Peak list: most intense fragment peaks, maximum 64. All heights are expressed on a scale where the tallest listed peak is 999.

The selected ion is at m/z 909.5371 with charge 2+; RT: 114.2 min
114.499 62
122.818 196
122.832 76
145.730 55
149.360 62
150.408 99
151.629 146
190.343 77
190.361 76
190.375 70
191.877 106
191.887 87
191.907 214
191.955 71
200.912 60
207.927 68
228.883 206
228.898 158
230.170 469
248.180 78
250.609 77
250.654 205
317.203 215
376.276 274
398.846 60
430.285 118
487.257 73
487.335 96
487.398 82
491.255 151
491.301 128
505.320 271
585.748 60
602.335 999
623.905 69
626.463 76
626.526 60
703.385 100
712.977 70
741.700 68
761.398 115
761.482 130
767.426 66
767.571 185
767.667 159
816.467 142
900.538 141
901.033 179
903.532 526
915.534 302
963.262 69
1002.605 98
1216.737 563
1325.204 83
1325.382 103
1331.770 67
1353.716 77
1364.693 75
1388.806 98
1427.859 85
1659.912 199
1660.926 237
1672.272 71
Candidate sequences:
* (tmt)-SLGN(deam)TIVPSTIEK(tmt), probability 99%
Monoisotopic mass: 1817.0552 Da
Precursor error: +2.5 ppm
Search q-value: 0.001
Species: Lacticaseibacillus rhamnosus
Observed mass: 1817.060 Da
Residues the ladder does not order: P8-I11
Fragment annotation:
114.499 62 unassigned
122.818 196 unassigned
122.832 76 unassigned
145.730 55 unassigned
149.360 62 unassigned
150.408 99 unassigned
151.629 146 unassigned
190.343 77 unassigned
190.361 76 unassigned
190.375 70 unassigned
191.877 106 unassigned
191.887 87 unassigned
191.907 214 unassigned
191.955 71 unassigned
200.912 60 unassigned
207.927 68 unassigned
228.883 206 unassigned
228.898 158 unassigned
230.170 469 whole tag
248.180 78 unassigned
250.609 77 unassigned
250.654 205 unassigned
317.203 215 b1
376.276 274 y1
398.846 60 unassigned
430.285 118 b2
487.257 73 unassigned
487.335 96 unassigned
487.398 82 unassigned
491.255 151 unassigned
491.301 128 unassigned
505.320 271 y2
585.748 60 unassigned
602.335 999 b4
623.905 69 unassigned
626.463 76 unassigned
626.526 60 unassigned
703.385 100 b5
712.977 70 unassigned
741.700 68 unassigned
761.398 115 unassigned
761.482 130 unassigned
767.426 66 unassigned
767.571 185 unassigned
767.667 159 unassigned
816.467 142 b6
900.538 141 precursor-H2O++
901.033 179 precursor-H2O++ 13C
903.532 526 y6
915.534 302 b7
963.262 69 unassigned
1002.605 98 y7
1216.737 563 y9
1325.204 83 unassigned
1325.382 103 unassigned
1331.770 67 y10
1353.716 77 unassigned
1364.693 75 unassigned
1388.806 98 unassigned
1427.859 85 unassigned
1659.912 199 unassigned
1660.926 237 unassigned
1672.272 71 unassigned

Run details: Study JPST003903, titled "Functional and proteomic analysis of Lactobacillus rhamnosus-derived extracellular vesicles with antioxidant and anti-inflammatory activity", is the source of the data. Sampled organism(s): Lacticaseibacillus rhamnosus. Experimental condition: strain: BS-Pro-8 (KCTC 15876BP); material: bacterial vesicles (extracellular vesicles and cell-derived vesicles, pooled); method: TMT 6-plex, nano-LC C18, Orbitrap Exploris 480; tmt channels: extracellular vesicles and cell-derived vesicles. The peptides result from digestion with trypsin. The fragmentation method was HCD.